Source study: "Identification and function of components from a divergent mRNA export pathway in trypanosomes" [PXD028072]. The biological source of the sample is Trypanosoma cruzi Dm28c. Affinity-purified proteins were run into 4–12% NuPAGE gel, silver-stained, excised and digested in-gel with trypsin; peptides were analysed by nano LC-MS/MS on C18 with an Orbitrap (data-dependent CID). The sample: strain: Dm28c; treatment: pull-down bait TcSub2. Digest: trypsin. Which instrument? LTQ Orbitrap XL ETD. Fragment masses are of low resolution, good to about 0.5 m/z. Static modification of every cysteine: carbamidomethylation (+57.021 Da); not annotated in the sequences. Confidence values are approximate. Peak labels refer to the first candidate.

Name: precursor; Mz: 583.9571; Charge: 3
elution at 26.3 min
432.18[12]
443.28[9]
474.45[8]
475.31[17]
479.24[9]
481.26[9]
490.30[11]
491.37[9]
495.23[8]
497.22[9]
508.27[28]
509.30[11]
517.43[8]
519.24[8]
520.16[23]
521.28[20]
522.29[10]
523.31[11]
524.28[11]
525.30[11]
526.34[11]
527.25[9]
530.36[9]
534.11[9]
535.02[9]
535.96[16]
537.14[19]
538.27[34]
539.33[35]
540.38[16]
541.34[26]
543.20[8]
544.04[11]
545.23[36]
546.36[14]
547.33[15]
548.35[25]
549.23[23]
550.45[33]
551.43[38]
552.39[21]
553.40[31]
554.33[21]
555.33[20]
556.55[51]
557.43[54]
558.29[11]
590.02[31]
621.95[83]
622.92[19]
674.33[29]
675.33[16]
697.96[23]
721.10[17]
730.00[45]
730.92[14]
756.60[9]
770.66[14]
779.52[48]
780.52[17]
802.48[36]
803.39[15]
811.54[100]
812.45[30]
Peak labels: 432.18 -> y3; 545.23 -> y4; 674.33 -> y5; 802.48 -> y6; 553.40 -> y9++; 621.95 -> y10++; 730.00 -> y12++; 811.54 -> y13++; 508.27 -> b4; 509.30 -> b4 13C; 546.36 -> y4 13C; 675.33 -> y5 13C; 803.39 -> y6 13C
Putative peptide: KYTDHGVM(+15.99)KELQER
Certainty: 99%
Mods: oxidation on M8
Formula: C74H120N22O25S
Monoisotopic mass: 1748.8516 Da
Mass error: -1.2 ppm
Explained intensity: 33%
From protein: RNA helicase (TCDM_04204, V5B1V6)
Measured neutral mass: 1748.849 Da
Residues whose order the peaks leave open: T3-D4, G6-M8, Q12-R14